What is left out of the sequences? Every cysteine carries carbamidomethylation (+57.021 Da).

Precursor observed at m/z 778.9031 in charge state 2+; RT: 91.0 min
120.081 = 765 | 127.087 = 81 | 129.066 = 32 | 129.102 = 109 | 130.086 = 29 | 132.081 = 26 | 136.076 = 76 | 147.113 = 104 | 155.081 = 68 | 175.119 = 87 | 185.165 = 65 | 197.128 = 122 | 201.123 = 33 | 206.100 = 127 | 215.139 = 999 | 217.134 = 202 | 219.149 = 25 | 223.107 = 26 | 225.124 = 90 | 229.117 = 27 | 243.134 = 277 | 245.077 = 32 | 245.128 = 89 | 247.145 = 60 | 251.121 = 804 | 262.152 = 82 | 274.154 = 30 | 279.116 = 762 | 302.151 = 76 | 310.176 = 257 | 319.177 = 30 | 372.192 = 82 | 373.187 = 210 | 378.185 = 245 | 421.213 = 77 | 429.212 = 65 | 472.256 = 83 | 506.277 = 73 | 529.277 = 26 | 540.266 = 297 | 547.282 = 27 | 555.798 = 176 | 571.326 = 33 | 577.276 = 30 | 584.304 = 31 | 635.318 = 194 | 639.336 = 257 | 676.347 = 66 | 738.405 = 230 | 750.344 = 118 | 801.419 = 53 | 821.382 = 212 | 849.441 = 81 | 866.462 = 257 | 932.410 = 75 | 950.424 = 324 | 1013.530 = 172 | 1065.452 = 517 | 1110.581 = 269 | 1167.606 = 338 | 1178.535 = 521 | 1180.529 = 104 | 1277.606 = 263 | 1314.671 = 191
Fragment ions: y1 at 147.113, y2 at 310.176, y4 at 540.266, y5 at 639.336, y6 at 738.405, y7 at 866.462, y8 at 1013.530, y9 at 1110.581, y9++ at 555.798, y10 at 1167.606, y10++ at 584.304, y11 at 1314.671, b2 at 243.134, y1-H2O at 129.102, y1-NH3 at 130.086, y7-NH3 at 849.441, y9-NH3++ at 547.282, b2-H2O at 225.124, b3-H2O at 372.192, b4-H2O at 429.212, a2 at 215.139, internal GP-CO at 127.087, internal GP at 155.081, internal VT at 201.123, internal PF-CO at 217.134, internal PF at 245.128, internal FGP at 302.151, internal PFQ at 373.187, internal PFQV at 472.256, internal PFQVV at 571.326, Imm-F at 120.081, Imm-Y at 136.076
Suggested sequence: EIFGPFQVVTEYK - 0.99
Formula: C75H109N15O21; Calculated monoisotopic mass: 1555.7922 Da; Mass error: -0.4 ppm; Intensity explained: 54%; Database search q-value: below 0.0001; From protein: Aldehyde dehydrogenase domain-containing protein (ADH12A1, A0A3Q7H0W4); Neutral mass: 1555.792 Da; Order not shown by the fragments: E1-I2, T10-E11
Another precursor seems to contribute: MFVLDEADEMLSR/2 at m/z 778.36, with y1 at 175.119, y2 at 262.152, b2 at 279.116, b3 at 378.185, y4 at 506.277, y5 at 635.318, y6 at 750.344, y7 at 821.382, y8 at 950.424, y9 at 1065.452, y10 at 1178.535, y11 at 1277.606

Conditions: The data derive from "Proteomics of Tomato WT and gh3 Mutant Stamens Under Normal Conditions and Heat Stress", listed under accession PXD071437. The material is from Solanum lycopersicum. Sample conditions: strain: Micro-Tom; material: stamens from 10 mm floral buds. The digestion used trypsin. Instrument = Q Exactive.